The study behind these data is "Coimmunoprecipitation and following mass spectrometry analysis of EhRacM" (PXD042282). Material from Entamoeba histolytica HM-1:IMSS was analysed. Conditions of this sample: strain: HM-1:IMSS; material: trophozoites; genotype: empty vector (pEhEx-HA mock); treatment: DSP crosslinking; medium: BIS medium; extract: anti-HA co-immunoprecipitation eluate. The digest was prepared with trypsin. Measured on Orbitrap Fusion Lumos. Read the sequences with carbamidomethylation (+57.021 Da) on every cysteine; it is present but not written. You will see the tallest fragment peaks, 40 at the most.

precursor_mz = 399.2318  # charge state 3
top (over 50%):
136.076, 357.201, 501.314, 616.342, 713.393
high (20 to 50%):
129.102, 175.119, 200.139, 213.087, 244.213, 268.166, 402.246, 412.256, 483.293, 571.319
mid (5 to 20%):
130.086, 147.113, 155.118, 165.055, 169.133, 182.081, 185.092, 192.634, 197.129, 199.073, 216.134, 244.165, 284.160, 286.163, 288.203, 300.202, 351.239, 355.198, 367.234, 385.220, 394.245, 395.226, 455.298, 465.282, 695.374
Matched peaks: 169.133 internal PV-CO, 175.119 y1, 185.092 internal SP, 197.129 internal PV, 213.087 internal PD, 216.134 b2, 268.166 internal PVA, 284.160 internal SPV, 288.203 y2, 355.198 internal SPVA, 357.201 y6++, 385.220 y3-NH3, 394.245 b4-H2O, 395.226 b4-NH3, 402.246 y3, 412.256 b4, 455.298 a5, 465.282 b5-H2O, 483.293 b5, 501.314 y4, 616.342 y5, 695.374 b7, 713.393 y6
Matches:
1. KSPVAPDVNLR: secure
Mods: none
Share of listed intensity explained: 69%
Bonds covered: 8 of 10
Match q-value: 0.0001
Protein: Cell division cycle protein 48, putative (EHI_045120, C4LTC5)
Neutral mass: 1194.674 Da